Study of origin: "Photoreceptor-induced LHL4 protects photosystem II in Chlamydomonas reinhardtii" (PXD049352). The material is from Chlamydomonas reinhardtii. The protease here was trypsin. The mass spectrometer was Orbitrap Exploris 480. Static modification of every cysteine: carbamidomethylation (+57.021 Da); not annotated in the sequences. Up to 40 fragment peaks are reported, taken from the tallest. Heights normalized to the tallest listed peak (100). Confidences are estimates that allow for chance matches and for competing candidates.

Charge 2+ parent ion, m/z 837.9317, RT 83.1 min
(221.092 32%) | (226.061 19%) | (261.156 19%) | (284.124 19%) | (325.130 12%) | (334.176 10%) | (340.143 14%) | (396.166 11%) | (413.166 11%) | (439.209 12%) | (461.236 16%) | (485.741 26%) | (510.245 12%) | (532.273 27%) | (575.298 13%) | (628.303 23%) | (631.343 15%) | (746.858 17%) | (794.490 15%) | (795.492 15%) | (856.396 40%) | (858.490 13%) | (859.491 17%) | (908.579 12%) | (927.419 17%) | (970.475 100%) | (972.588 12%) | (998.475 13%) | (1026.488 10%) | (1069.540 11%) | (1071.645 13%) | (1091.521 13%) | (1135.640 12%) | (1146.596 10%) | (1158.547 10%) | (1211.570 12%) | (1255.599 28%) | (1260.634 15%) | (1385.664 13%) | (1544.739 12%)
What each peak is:
284.124 → b3
413.166 → b4
575.298 → y5
794.490 → y8-CH4SO
795.492 → y8-CH4SO iso1
856.396 → b8-H2O
858.490 → y8
Top candidate: PADEQYLGLLGPVM(+15.99)R (likely, 65%) / other (long shot, 35%)
Observed mass: 1673.849 Da